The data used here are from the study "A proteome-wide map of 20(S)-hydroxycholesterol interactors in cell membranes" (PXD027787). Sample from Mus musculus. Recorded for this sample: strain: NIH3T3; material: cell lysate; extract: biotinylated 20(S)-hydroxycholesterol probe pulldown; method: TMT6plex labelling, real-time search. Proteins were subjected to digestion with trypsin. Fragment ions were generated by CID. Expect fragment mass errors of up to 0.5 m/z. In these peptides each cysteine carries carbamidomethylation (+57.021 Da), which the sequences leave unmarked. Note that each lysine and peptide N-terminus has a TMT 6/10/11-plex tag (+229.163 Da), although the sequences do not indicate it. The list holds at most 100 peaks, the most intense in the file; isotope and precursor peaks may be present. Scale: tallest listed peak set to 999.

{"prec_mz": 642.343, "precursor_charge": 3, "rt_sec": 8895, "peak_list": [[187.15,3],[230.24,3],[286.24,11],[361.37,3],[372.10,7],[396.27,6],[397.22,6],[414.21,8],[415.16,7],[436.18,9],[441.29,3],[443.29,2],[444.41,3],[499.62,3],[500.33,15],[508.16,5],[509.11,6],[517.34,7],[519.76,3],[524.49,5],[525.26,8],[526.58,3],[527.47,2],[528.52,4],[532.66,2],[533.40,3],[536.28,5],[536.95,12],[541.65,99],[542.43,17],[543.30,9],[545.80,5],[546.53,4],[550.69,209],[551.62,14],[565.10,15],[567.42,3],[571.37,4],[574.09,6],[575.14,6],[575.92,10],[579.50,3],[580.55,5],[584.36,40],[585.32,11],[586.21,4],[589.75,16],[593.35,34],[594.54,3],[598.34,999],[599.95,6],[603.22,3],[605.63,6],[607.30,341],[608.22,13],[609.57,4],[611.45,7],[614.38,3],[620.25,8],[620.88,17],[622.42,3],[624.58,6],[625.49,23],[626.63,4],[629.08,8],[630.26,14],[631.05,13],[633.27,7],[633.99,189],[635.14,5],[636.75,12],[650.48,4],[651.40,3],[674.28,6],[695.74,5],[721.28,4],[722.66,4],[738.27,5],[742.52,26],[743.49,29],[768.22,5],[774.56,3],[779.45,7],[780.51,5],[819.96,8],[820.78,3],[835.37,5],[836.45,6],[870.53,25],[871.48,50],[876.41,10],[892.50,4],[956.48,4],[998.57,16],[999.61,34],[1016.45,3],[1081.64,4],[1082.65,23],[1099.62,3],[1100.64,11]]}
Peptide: VNMFNPTLEAQYIR (low)
Measured neutral mass: 1924.007 Da
Fragment assignments: nothing assigned